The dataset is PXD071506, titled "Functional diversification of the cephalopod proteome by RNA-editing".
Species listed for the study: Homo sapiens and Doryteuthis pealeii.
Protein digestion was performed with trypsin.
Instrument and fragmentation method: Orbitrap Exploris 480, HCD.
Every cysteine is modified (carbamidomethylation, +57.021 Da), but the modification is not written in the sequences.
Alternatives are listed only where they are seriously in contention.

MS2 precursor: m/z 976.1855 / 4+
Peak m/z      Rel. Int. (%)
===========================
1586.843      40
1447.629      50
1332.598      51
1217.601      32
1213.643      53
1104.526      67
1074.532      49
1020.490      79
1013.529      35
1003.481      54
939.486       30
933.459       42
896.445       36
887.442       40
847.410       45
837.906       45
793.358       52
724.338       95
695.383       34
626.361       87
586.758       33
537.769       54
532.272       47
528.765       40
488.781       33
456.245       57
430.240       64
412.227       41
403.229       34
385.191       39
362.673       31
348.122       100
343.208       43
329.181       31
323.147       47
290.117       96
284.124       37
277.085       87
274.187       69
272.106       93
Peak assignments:
b3-H2O 272.106
y2 274.187
b3 290.117
SLQ internal 329.181
y3-H3PO4 343.208
y6²⁺ 362.673
b4-H2O 385.191
y4-H3PO4 430.240
PTEK internal 456.245
y10-H3PO4²⁺ 537.769
y10²⁺ 586.758
y6-H3PO4 626.361
y6 724.338
y7-H3PO4 793.358
y10-H3PO4 1074.532
b22²⁺ 1217.601
Proposed peptide: AMSLQCAPTEKPLSDTIKS(+79.97)PVVS(+79.97)EPAIS(+79.97)PVSS(+79.97)VR
Conf.: 20%
Alternative assignments: AMSLQCAPTEKPLS(+79.97)DTIKS(+79.97)PVVSEPAIS(+79.97)PVSS(+79.97)VR, probability 5%; AMS(+79.97)LQCAPTEKPLSDTIKS(+79.97)PVVSEPAIS(+79.97)PVSS(+79.97)VR, probability 5%; none of these, probability 70%
The site of the modification is ambiguous.
Precursor neutral mass: 3900.713 Da